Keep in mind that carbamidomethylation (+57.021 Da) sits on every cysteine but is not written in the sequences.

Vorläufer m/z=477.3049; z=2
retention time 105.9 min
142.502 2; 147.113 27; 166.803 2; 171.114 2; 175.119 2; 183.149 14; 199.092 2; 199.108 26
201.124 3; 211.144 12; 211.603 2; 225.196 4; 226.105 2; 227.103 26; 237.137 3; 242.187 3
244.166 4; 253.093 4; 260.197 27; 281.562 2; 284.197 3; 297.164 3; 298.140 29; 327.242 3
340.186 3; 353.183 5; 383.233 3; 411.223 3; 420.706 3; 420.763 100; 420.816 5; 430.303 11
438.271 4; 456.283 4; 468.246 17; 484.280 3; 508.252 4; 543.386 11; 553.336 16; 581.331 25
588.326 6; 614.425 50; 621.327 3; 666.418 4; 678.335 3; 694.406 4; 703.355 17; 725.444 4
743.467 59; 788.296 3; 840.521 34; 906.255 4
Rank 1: LPEALGILK - 99%
Mass error: -0.5 ppm; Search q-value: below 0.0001; Residues the ladder does not order: none
Annotation: y1 147.11, y2 260.20, y4 430.30, y5 543.39, y6 614.43, y7 743.47, y8 840.52, y8++ 420.76, b2 211.14, b3 340.19, b4 411.22, b6 581.33, y2-H2O 242.19, a2 183.15, a6 553.34, int(LG) 171.11, int(PE-CO) 199.11, int(PE) 227.10, int(LGI) 284.20, int(PEA) 298.14, int(PEALG) 468.25

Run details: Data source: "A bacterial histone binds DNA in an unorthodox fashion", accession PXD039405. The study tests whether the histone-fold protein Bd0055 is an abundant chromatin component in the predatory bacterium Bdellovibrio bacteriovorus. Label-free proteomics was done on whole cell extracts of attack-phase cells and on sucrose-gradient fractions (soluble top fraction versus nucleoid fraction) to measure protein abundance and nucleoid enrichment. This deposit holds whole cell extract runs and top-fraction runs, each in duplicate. Protease for the digest: trypsin. Fragment ions were generated by HCD.